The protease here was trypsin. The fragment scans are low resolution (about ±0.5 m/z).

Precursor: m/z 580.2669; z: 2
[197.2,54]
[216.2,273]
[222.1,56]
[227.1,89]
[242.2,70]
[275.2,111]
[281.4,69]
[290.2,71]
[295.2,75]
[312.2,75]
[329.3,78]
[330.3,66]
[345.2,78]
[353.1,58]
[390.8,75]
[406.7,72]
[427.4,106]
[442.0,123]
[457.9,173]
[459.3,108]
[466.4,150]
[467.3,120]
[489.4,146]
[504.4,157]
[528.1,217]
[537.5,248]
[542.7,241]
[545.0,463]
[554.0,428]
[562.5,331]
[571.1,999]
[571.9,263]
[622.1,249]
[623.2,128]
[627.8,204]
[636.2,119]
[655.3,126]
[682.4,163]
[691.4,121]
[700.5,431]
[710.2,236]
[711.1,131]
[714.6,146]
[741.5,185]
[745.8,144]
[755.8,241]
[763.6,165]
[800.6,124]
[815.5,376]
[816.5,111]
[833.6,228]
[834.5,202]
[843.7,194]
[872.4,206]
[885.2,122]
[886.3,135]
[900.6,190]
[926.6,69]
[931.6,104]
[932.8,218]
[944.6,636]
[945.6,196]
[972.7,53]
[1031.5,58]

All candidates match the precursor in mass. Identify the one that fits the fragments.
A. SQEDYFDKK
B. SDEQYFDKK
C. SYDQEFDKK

A, i.e. SQEDYFDKK.

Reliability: high, 98%
Ion assignments: 275.2: y2 | 537.5: y4 | 700.5: y5 | 815.5: y6 | 944.6: y7 | 216.2: b2 | 345.2: b3 | 926.6: y7-H2O | 571.1: precursor-H2O^2 | 816.5: y6 M+1 | 945.6: y7 M+1